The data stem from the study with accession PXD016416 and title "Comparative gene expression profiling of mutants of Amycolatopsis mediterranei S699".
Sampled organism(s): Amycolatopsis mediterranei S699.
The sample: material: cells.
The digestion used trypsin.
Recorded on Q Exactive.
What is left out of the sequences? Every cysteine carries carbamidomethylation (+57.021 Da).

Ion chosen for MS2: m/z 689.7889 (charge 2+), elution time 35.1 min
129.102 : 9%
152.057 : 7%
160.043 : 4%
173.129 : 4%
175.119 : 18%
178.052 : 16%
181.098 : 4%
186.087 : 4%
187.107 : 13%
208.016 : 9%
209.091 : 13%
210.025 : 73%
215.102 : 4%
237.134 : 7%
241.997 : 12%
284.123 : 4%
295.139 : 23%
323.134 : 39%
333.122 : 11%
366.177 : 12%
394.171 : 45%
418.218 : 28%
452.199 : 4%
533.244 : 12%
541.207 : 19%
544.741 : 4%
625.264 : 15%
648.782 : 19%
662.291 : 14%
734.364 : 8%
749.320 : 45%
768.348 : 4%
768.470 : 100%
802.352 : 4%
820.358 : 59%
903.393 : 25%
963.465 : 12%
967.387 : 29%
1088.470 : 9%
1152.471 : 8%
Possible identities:
- EPGGAM[+15.9949]ASEDGWR, firm, 99%
Mods: oxidation on M6
Chemical formula: C56H83N17O22S
Intensity explained: 53%
Protein: Uncharacterized protein (RAM_32330, A0A9R0UBJ6)
Peaks accounted for:
820.358  y7
749.320  y6
394.171  b5-H2O
323.134  b4-H2O
967.387  y8
418.218  y3
903.393  y8-CH4SO
541.207  b6-H2O
175.119  y1
625.264  y12^2+
662.291  y5
209.091  b2-H2O
533.244  y4
333.122  int. GGAM[+15.9949]
1088.470  y11-CH4SO
1152.471  y11
284.123  b3
186.087  int. GGA
802.352  y7-H2O